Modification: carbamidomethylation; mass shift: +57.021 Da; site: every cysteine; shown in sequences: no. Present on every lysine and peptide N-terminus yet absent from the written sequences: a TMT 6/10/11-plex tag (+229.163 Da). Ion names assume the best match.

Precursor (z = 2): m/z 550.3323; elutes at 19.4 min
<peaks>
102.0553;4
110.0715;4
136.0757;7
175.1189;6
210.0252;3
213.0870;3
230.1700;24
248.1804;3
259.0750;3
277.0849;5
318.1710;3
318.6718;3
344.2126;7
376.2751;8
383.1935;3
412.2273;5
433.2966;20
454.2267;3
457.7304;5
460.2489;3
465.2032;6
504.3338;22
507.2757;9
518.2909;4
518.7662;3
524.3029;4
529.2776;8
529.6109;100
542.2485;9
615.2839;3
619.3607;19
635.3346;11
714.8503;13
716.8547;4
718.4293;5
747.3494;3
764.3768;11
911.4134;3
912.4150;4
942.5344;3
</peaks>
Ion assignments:
mz,ion
175.12,y1+
110.07,H immonium
230.17,whole tag
Peptide: HAVAVFAR - weak

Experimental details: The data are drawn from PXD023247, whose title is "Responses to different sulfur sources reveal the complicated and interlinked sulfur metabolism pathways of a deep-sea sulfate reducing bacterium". Material from Oceanidesulfovibrio marinus was analysed. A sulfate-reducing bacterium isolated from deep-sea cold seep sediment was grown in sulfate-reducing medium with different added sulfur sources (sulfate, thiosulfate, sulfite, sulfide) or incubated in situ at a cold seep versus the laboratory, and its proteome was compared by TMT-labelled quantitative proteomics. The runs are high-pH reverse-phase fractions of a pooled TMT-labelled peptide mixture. Sample details: run type: fraction series; strain: CS1; material: cells. Cleavage enzyme: trypsin. For these measurements the instrument was Q Exactive Plus and fragmentation was done by HCD.